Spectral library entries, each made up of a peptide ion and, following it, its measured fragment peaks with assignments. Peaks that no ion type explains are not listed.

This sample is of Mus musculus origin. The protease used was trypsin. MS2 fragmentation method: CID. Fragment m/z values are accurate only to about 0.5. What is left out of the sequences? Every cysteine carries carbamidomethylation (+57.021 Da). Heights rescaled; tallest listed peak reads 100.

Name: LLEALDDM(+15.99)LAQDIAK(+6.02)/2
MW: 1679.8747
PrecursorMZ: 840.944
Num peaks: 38
337.26 15 y3
409.23 10 b4-H2O
427.26 36 b4
452.28 61 y4
512.24 15 a5
522.37 18 b5-H2O
540.22 14 b5
580.32 74 y5
581.32 14 y5 isotope
628.04 12 y11++
651.31 75 y6
655.27 27 b6
727.80 8 y13++
764.42 20 y7
770.33 13 b7
899.32 6 b8-H2O
911.44 19 y8
912.45 9 y8 isotope
1026.58 44 y9
1027.74 18 y9 isotope
1030.40 34 b9
1083.47 13 b10-H2O
1101.69 41 b10
1141.44 100 y10
1142.61 66 y10 isotope
1212.43 7 b11-NH3
1229.55 61 b11
1230.58 15 b11 isotope
1254.81 47 y11
1255.73 37 y11 isotope
1325.60 32 y12
1344.69 9 b12
1345.86 7 b12 isotope
1454.62 9 y13
1457.59 70 b13
1511.61 13 b14-NH3
1528.59 26 b14
1529.54 14 b14 isotope
P(correct): 99%

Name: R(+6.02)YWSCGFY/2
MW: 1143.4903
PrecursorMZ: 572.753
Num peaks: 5
329.20 15 y2
512.33 10 b3
731.26 32 a5
819.41 100 y6
820.44 44 y6 isotope
P(correct): 95%